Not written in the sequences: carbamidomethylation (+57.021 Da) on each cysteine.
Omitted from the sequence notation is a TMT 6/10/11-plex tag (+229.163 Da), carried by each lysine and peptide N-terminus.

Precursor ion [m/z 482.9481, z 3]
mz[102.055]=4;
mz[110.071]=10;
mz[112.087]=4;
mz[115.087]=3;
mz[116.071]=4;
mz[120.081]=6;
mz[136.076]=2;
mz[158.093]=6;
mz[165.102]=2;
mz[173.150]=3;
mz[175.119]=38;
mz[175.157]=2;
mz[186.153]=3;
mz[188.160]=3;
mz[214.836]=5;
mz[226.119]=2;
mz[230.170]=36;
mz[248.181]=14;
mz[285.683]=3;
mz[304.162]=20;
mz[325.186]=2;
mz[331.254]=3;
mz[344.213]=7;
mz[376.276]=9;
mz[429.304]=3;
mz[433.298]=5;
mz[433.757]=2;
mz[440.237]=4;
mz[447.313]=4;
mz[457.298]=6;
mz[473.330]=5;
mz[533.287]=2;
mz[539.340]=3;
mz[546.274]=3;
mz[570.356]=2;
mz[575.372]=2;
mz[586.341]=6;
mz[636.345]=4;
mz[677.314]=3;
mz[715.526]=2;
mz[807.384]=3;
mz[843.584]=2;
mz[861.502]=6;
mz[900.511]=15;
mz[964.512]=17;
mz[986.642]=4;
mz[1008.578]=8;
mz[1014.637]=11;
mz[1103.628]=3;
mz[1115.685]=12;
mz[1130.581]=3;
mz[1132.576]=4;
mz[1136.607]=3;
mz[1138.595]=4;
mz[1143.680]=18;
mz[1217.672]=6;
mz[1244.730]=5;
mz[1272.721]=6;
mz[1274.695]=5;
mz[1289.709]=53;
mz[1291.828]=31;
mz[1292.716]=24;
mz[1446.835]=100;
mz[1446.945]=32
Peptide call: NLEAKEER
P(correct): 99%
Could also be: -
Modifications: only the fixed ones; Elemental formula: C56[13C]8H109N15[15N]2O20; Precursor mass error: -1.3 ppm; Explained intensity: 47%; Bonds covered: 6 of 7; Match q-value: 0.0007; Protein: Periplakin (PPL, O60437); Residues: 262-269; Organism: Homo sapiens; Neutral mass: 1445.822 Da; Residues whose order the peaks leave open: A4-K5
Peak annotations: imm E = 102.055, imm R-NH3 = 112.087, y1-NH3 = 158.093, y1 = 175.119, cleaved tag = 230.170, y2 = 304.162, b1 = 344.213, a2 = 429.304, b2 = 457.298, b3 = 586.341, y5 = 861.502, a5 = 986.642, b5 = 1014.637, y7 = 1103.628, a6 = 1115.685, b6 = 1143.680, a7 = 1244.730, b7 = 1272.721, precursor = 1446.835

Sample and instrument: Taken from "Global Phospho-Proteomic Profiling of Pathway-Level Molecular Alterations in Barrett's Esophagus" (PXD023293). Organism(s): Homo sapiens. Digest: trypsin. Data acquired on Q Exactive HF-X. Peaks come from MaxQuant's processed lists, in which most multiply charged fragments are given as 1+.